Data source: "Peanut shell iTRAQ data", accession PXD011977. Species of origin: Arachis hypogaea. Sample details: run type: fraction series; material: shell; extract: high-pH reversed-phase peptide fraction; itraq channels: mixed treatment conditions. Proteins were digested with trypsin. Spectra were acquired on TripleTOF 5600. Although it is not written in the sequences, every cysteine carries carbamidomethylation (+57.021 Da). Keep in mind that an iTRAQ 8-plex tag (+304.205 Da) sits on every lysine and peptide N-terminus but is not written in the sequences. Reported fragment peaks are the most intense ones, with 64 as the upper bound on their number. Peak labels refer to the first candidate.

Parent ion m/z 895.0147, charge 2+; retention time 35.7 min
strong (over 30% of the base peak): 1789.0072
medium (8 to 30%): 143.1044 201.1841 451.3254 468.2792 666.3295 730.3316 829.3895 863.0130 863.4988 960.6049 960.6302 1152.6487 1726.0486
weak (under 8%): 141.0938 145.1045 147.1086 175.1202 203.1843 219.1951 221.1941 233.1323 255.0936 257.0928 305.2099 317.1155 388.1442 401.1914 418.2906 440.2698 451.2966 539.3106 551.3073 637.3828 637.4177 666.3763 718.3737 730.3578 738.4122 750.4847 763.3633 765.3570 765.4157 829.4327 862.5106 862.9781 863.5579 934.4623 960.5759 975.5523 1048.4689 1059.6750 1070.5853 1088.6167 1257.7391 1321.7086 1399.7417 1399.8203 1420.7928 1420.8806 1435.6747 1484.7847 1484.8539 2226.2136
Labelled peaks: y1 (451.3254); y3 (750.4847); y4 (863.5579); y5 (960.6302); y6 (1059.6750); b1 (468.2792); b3 (730.3316); b7 (1152.6487); b4-64 (765.4157); b6-64 (975.5523); prec-64(2+) (863.0130)
Rank 1: YM[Oxidation]DVPILWK [0.90]
PTMs: oxidation on M2; Cleavages seen: 7 of 8; Protein: Tyrosinase copper-binding domain-containing protein (Ahy_A03g011642, A0A445DRB1)